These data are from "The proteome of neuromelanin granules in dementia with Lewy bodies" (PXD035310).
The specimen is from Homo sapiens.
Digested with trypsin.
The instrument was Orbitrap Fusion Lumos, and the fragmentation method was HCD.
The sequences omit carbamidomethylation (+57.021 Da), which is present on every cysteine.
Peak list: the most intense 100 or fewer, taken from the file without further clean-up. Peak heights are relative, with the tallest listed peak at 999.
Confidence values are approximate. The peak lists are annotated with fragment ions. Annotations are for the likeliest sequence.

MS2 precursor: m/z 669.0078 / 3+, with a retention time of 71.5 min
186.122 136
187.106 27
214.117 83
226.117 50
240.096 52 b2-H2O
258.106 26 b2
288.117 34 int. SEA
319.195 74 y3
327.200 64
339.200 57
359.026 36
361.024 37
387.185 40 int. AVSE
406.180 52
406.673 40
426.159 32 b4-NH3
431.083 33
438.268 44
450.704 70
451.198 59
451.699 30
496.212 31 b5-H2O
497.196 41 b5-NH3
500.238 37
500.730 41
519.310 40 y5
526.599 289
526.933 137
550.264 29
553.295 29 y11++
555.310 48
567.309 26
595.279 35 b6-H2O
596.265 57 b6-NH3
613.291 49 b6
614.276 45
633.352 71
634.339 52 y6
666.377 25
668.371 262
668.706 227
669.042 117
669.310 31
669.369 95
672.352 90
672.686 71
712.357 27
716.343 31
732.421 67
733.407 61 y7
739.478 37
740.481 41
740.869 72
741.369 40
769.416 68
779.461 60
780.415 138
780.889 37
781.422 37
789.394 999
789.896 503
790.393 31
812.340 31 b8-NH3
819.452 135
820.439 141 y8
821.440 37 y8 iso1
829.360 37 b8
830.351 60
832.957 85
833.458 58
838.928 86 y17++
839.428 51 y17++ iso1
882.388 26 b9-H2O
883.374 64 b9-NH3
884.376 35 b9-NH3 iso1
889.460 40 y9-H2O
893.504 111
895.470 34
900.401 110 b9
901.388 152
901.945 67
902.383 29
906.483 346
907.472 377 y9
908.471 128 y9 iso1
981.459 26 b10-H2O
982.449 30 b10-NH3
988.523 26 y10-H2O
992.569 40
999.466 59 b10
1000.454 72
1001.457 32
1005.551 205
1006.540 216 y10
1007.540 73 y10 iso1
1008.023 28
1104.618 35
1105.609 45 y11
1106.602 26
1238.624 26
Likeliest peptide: EQANAVSEAVVSSVN(deam)TVATK [0.80] or something unlisted [0.20]
Observed mass: 2004.002 Da